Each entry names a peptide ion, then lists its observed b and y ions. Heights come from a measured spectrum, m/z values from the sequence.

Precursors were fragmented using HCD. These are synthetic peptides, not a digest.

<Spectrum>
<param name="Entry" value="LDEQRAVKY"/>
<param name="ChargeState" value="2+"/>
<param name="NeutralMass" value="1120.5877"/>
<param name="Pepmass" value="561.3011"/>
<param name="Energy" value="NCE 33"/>
<moz>182.081 229.118 310.176 321.664 357.182 358.161 382.724 447.246 470.764 504.759 636.383 642.321 713.358 764.441 812.426 893.484 940.521 1008.511</moz>
<rel>0.260 0.190 0.370 0.040 0.040 0.030 0.030 0.160 0.040 0.150 0.050 0.120 0.340 0.150 1.000 0.270 0.200 0.350</rel>
<assignment>"y1" "b2" "y2" "b5++" "b6++" "b3" "y6++" "y7++" "b8++" "y8++" "y5" "b5" "b6" "y6" "b7" "y7" "b8" "y8"</assignment>
</Spectrum>

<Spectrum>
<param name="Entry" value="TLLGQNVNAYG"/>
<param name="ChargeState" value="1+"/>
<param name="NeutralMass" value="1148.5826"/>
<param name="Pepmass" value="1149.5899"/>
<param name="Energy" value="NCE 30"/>
<moz>215.139 239.103 328.223 513.303 627.346 726.414 911.495</moz>
<rel>0.770 0.170 0.340 0.480 0.560 1.000 0.770</rel>
<assignment>"b2" "y2" "b3" "b5" "b6" "b7" "b9"</assignment>
</Spectrum>

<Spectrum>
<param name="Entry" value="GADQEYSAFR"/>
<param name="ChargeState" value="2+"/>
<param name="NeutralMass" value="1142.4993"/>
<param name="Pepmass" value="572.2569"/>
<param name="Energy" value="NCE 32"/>
<moz>129.066 175.119 244.093 322.187 372.151 393.224 480.257 501.194 643.320 772.362 900.421 1015.448</moz>
<rel>0.250 0.160 0.460 0.140 0.040 0.200 0.600 0.030 1.000 0.770 0.190 0.180</rel>
<assignment>"b2" "y1" "b3" "y2" "b4" "y3" "y4" "b5" "y5" "y6" "y7" "y8"</assignment>
</Spectrum>

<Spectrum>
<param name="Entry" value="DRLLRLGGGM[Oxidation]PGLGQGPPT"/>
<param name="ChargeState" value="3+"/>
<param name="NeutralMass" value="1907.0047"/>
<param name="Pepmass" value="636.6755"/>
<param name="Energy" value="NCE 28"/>
<moz>217.118 314.171 371.193 543.298 556.273 620.335 676.877 705.388 769.417 797.928 823.431 846.454</moz>
<rel>0.100 0.390 0.100 0.090 0.010 0.050 0.140 0.090 0.330 1.000 0.020 0.040</rel>
<assignment>"y2" "y3" "y4" "b10++" "y6" "b12++" "b13++" "b14++" "b15++" "b16++" "y9" "b17++"</assignment>
</Spectrum>

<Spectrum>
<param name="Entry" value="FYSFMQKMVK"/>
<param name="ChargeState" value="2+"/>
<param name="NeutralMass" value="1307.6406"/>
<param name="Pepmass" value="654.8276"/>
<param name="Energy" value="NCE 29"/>
<moz>147.113 246.181 311.139 377.222 398.171 499.762 505.317 581.293 633.375 764.416 911.484 998.516 1162.542</moz>
<rel>0.440 0.050 0.250 0.050 0.070 0.220 0.050 0.270 0.150 0.230 0.220 1.000 0.070</rel>
<assignment>"y1" "y2" "b2" "y3" "b3" "y8++" "y4" "y9++" "y5" "y6" "y7" "y8" "b9"</assignment>
</Spectrum>

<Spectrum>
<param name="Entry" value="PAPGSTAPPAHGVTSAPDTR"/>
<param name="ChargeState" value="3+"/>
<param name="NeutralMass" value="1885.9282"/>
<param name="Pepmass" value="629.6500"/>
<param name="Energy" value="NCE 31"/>
<moz>169.097 175.119 266.150 276.167 323.171 488.246 492.749 511.251 520.760 521.259 559.283 582.288 604.805 621.317 646.315 653.331 679.341 688.849 739.373 747.363 782.889 806.392 811.400 846.432 847.431 859.926 895.445 903.453 1040.512 1041.511 1111.549 1208.602 1305.655 1376.692</moz>
<rel>0.270 0.030 0.040 0.650 0.020 0.080 0.010 0.030 0.090 0.060 0.070 0.030 0.050 0.010 0.080 1.000 0.070 0.160 0.100 0.200 0.180 0.020 0.270 0.060 0.040 0.410 0.040 0.240 0.060 0.010 0.020 0.070 0.120 0.010</rel>
<assignment>"b2" "y1" "b3" "y2" "b4" "y4" "b11++" "b6" "y10++" "b12++" "y5" "b7" "y12++" "b14++" "y6" "y13++" "b8" "y14++" "y15++" "y7" "y16++" "b18++" "y17++" "y8" "b10" "y18++" "y19++" "y9" "y10" "b12" "y11" "y12" "y13" "y14"</assignment>
</Spectrum>

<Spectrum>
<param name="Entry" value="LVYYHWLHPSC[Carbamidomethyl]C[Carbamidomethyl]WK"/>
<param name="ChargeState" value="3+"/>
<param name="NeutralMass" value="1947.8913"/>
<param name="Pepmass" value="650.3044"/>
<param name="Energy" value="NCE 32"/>
<moz>147.113 213.160 333.192 376.223 419.173 487.702 493.223 544.244 637.284 653.253 676.345 705.813 740.285 787.345 837.338 862.425 868.877 918.411 974.397 1087.481 1273.561 1410.619</moz>
<rel>0.130 0.290 0.060 0.020 0.270 0.090 0.060 0.020 0.070 0.110 0.020 0.430 0.240 0.240 1.000 0.110 0.460 0.120 0.300 0.250 0.270 0.020</rel>
<assignment>"y1" "b2" "y2" "b3" "y6++" "y7++" "y3" "y8++" "y9++" "y4" "b5" "y10++" "y5" "y11++" "y6" "b6" "y12++" "y13++" "y7" "y8" "y9" "y10"</assignment>
</Spectrum>

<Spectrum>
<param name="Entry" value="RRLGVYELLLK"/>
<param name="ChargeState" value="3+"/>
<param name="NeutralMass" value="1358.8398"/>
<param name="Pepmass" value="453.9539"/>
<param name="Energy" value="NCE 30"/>
<moz>147.113 260.197 373.227 373.281 437.748 486.365 494.290 550.832 607.374 615.408 778.471 874.489 987.573 1100.657</moz>
<rel>0.250 0.110 0.020 0.010 0.450 0.020 0.680 1.000 0.320 0.010 0.020 0.010 0.030 0.020</rel>
<assignment>"y1" "y2" "b6++" "y3" "b7++" "y4" "b8++" "b9++" "b10++" "y5" "y6" "b7" "b8" "b9"</assignment>
</Spectrum>